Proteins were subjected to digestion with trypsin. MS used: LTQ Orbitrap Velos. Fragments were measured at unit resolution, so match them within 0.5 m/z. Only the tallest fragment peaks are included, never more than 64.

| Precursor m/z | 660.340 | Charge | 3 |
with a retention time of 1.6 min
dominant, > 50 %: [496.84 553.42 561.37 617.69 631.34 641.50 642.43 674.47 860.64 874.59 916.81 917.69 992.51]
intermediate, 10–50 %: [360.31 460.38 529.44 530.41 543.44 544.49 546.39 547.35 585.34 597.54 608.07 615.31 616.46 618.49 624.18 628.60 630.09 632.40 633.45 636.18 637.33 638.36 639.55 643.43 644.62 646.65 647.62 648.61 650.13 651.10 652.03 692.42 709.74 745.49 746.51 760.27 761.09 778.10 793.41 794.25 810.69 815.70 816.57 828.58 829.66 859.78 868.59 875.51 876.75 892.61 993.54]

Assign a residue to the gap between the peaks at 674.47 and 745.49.
That is a gap of 71.02, so it matches alanine (A) (residue mass 71.04).

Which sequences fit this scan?
* M(ox)LVFGQDNAIEALTEAIK: very high, 99%

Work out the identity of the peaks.
b3	360.31
y4	460.38
b9 2+	496.84
b10 2+	553.42
y5	561.37
b11 2+	617.69
y6	674.47
b6	692.42
y7	745.49
y7 iso1	746.51
y15 2+	810.69
b16 2+	860.64
y8	874.59
y8 iso1	875.51
b9	992.51
b9 iso1	993.54

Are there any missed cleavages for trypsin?
None.

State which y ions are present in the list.
y4, y5, y6, y7, y8 and y15.

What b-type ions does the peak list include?
b3, b6, b9, b10, b11 and b16.

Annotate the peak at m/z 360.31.
Ion b3 is the peak at m/z 360.31: the first 3 residues (MLV), charge 1+.